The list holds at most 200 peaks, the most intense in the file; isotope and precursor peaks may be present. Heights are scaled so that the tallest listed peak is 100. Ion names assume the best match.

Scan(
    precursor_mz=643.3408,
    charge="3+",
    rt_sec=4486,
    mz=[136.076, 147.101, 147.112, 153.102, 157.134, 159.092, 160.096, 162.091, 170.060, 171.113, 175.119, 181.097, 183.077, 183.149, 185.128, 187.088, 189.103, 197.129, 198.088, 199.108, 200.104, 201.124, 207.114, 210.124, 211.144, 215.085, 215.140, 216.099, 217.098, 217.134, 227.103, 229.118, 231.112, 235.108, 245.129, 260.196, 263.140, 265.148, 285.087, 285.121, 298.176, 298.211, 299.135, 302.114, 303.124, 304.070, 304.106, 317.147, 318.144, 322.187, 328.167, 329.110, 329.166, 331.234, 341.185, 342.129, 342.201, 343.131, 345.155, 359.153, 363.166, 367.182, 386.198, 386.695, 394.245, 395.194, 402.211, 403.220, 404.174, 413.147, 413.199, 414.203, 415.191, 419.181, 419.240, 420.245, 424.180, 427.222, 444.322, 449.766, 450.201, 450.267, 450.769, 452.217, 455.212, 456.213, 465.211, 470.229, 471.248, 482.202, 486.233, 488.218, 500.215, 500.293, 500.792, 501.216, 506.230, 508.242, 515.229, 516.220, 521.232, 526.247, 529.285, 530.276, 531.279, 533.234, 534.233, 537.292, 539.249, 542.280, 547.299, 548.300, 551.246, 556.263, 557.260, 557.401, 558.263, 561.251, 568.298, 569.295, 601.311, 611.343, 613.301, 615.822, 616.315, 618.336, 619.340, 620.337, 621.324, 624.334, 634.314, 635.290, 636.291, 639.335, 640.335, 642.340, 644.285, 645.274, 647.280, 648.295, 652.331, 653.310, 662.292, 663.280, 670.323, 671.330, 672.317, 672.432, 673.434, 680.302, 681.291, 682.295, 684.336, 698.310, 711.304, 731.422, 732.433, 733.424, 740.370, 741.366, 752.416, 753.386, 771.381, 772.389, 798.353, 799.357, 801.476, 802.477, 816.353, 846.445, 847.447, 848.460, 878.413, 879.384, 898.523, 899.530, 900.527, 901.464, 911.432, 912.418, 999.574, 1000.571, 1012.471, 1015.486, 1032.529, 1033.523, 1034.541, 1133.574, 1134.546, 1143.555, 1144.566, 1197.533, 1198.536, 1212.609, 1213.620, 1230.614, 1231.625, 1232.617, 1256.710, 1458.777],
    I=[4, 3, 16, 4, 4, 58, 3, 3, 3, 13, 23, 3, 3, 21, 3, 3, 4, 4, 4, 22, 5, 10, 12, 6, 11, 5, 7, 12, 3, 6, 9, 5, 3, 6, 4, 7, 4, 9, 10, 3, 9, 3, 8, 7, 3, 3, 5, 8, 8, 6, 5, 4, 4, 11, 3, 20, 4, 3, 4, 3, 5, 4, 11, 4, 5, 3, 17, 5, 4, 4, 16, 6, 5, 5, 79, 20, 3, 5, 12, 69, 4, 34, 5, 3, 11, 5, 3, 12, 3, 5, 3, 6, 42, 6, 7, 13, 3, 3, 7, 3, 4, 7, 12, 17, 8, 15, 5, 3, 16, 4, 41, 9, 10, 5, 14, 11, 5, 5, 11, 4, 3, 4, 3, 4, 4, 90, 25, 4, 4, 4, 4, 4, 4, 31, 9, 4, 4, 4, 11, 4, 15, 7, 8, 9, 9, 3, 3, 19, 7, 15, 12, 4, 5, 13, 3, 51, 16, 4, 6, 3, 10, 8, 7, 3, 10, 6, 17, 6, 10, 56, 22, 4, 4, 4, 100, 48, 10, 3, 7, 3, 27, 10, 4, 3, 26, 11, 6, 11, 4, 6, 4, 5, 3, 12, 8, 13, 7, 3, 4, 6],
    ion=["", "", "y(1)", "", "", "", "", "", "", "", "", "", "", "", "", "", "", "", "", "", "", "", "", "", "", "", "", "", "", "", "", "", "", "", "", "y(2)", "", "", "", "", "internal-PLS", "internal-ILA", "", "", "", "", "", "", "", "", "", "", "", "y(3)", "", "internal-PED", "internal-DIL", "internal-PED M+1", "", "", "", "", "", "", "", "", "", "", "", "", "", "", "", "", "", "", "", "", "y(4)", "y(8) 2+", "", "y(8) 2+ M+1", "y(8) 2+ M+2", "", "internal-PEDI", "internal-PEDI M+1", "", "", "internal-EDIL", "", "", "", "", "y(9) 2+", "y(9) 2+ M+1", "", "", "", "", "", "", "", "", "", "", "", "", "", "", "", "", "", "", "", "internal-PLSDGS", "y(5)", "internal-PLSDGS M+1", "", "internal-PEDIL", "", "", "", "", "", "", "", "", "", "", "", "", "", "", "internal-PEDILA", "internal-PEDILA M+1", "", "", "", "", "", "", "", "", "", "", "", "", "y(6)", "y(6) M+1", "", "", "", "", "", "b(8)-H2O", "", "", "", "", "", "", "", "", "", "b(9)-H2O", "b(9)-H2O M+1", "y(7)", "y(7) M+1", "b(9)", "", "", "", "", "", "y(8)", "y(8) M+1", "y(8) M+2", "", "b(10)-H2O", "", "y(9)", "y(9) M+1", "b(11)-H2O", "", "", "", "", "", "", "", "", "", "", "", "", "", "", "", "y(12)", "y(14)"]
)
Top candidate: AGMPLSDGSITPEDILAIK
P(correct): 0.99
Other possibilities: n/a
Mods: none; Formula: C84H142N20O29S; Theoretical neutral mass: 1926.9972 Da; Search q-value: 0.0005; Measured neutral mass: 1927.001 Da; Order taken from the database: A1-L5, S6-D7, G8-S9
Likely co-fragmented peptide: FSTNTFPTWDLAQPFR [z=3] - 175.119 [y(1)], 235.108 [b(2)], 322.187 [y(2)], 419.240 [y(3)], 450.201 [b(4)], 547.299 [y(4)], 551.246 [b(5)], 618.336 [y(5)], 698.310 [b(6)], 731.422 [y(6)], 846.445 [y(7)], 1032.529 [y(8)], 1133.574 [y(9)]

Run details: Sampled organism(s): Maribacter sp. MAR_2009_72. Recorded for this sample: strain: MAR_2009_72 (DSM 29384); material: cells; medium: HaHa_100V with 0.3 g/L casamino acids; treatment: galactose; dose: 2 g/L; time: harvest at OD600 0.25. The protease here was trypsin. Peptides were fragmented with HCD and the spectra were recorded on Q Exactive HF.